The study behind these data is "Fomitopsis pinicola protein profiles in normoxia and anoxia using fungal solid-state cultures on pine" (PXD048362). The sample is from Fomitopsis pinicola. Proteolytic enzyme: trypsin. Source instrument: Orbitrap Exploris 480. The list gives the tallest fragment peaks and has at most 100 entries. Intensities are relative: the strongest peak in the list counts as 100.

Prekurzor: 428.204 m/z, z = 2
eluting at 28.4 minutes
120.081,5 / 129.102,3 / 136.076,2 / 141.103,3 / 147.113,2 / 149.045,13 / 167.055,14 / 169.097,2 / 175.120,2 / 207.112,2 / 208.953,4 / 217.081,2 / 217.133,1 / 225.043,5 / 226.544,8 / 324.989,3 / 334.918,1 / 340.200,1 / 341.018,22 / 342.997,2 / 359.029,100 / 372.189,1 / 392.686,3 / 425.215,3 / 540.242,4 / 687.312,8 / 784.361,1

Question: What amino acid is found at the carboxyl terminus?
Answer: It is arginine (R).

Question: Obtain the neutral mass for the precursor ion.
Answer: Take the m/z, subtract 1.00728, multiply what remains by 2, and you get 854.393 Da.

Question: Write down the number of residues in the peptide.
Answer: The peptide is 7 residues long.

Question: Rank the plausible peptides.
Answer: APFDYSR 0.99

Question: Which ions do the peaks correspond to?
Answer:
imm(F)	120.081
imm(Y)	136.076
a2	141.103
b2	169.097
y1	175.120
y6^2	392.686
y3	425.215
y4	540.242
y5	687.312
y6	784.361

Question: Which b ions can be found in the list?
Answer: b2.